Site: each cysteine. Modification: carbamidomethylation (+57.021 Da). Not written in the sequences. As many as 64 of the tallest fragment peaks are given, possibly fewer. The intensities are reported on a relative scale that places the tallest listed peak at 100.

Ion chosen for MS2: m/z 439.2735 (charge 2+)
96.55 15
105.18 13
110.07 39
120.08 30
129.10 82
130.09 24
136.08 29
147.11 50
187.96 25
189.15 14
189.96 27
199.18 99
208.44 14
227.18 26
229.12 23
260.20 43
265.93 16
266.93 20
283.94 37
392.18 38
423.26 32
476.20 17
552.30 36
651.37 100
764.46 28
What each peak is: 147.11: y1, 260.20: y2, 423.26: y3, 552.30: y4, 651.37: y5, 764.46: y6, 227.18: b2, 129.10: y1-H2O, 130.09: y1-NH3, 199.18: a2, 229.12: internal VE, 392.18: internal VEY, 136.08: immonium Y
Match: LLVEYLK - 60%; else IIEVYLK - 35%
Observed mass: 876.532 Da

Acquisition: Conditions of this sample: organism: Plasmodium falciparum. Protease used: trypsin. Note that fragmentation was by HCD.